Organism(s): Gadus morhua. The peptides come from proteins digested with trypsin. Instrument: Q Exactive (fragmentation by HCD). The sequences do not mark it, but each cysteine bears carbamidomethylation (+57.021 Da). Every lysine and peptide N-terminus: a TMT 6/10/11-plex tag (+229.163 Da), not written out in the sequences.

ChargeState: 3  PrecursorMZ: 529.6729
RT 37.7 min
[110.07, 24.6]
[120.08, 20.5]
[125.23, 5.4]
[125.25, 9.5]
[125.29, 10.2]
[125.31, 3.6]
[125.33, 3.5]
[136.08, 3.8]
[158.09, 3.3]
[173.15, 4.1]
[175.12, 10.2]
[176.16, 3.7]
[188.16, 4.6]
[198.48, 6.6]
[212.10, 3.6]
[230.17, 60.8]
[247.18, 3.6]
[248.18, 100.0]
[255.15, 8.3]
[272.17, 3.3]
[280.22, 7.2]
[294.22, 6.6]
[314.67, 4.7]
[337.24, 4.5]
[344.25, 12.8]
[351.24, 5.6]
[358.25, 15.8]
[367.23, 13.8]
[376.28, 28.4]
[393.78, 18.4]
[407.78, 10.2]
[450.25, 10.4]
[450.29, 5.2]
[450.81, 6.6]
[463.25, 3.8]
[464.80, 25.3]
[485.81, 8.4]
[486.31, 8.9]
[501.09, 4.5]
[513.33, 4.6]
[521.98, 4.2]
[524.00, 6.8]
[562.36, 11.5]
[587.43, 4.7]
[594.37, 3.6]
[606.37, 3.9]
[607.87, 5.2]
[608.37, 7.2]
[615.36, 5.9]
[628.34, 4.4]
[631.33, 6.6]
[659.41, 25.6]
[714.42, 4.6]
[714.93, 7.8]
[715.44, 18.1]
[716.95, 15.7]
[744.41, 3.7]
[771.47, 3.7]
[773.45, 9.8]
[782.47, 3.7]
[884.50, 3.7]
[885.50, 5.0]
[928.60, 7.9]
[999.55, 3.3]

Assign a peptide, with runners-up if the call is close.
KQVNPWK 0.99

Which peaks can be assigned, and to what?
{"cleaved tag": 230.17, "b(1)(2+)": 294.22, "b(2)(2+)": 358.25, "y(1)": 376.28, "b(3)(2+)": 407.78, "b(4)(2+)": 464.80, "b(5)(2+)": 513.33, "p-NH3(3+)": 524.00, "y(2)": 562.36, "b(1)": 587.43, "b(6)(2+)": 606.37, "y(3)": 659.41, "y(4)": 773.45, "b(4)": 928.60}

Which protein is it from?
Propionyl-CoA carboxylase beta chain, mitochondrial (A0A8C5B2B3), residues 537 to 543; the same sequence is also encoded elsewhere (other genes: 9).

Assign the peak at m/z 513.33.
Peak at m/z 513.33, assigned b(5)(2+): the first 5 residues (KQVNP), charge 2+.

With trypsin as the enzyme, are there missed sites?
1; cleavage was missed after K1.